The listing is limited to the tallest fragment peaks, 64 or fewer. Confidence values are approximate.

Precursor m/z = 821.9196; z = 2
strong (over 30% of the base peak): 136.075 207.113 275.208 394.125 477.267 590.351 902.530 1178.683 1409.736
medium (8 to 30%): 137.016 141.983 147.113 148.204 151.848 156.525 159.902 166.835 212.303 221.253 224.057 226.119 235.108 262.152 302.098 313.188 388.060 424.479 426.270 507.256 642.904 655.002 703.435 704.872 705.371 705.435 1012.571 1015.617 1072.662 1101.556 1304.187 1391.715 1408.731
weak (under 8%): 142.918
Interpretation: YADDYIAQIISDKK 99%
Modifications: none | Chemical formula: C74H115N17O25 | Monoisotopic mass: 1641.8250 Da | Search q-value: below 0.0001 | Protein match: YD repeat protein (Fjoh_0606, A5FMC0) | Precursor neutral mass: 1641.825 Da | Order taken from the database: Y1-A2, A7-Q8, S11-D12
Labelled peaks: y8+ (902.530), imm Y (136.075), a2+ (207.113), y2+ (275.208), y10+ (1178.683), y4+ (477.267), int. DDY (394.125), y5+ (590.351), y12+ iso1 (1409.736), y12+ (1408.731), b2+ (235.108), y9+ (1015.617), int. IAQ (313.188), y6+ (703.435), int. IAQI (426.270), int. ADD (302.098), y12++ iso1 (705.371), y12-NH3+ (1391.715), y12++ (704.872), y1+ (147.113)

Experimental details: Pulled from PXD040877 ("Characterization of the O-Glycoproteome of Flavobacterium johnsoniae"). Sample from Flavobacterium johnsoniae UW101. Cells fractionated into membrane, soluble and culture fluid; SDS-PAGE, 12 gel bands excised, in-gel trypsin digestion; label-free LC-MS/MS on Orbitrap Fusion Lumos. The sample: strain: UW101; extract: SDS-PAGE gel bands, trypsin digest. For digestion, trypsin was used. Which instrument? Orbitrap Fusion Lumos.